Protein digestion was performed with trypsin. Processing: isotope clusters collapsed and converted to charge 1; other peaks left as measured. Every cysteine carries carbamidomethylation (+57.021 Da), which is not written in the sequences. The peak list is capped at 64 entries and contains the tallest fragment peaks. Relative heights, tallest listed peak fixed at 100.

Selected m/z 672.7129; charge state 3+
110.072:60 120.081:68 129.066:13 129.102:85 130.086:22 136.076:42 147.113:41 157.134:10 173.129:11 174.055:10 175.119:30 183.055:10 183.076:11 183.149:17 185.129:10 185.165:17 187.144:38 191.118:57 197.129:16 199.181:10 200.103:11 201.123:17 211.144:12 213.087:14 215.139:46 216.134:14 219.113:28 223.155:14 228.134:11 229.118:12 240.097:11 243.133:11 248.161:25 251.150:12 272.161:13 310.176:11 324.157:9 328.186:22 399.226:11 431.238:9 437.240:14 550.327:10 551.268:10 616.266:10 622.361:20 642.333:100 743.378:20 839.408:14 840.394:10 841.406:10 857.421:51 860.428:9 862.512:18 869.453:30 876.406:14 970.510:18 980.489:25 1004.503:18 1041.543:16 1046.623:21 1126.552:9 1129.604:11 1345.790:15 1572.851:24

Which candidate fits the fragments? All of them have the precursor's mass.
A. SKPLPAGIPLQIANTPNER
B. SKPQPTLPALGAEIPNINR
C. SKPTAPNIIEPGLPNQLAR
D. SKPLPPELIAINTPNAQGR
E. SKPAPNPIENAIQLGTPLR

Final answer: D, SKPLPPELIAINTPNAQGR.

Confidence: 99%
Annotated peaks:
175.119	y_1
216.134	b_2
324.157	internal PPE
431.238	y_4
437.240	internal LPPE
550.327	internal PPELI
642.333	y_6
743.378	y_7
839.408	y_8-H2O
840.394	y_8-NH3
857.421	y_8
862.512	b_8
970.510	y_9
1041.543	y_10
1046.623	b_10
1572.851	y_15-H2O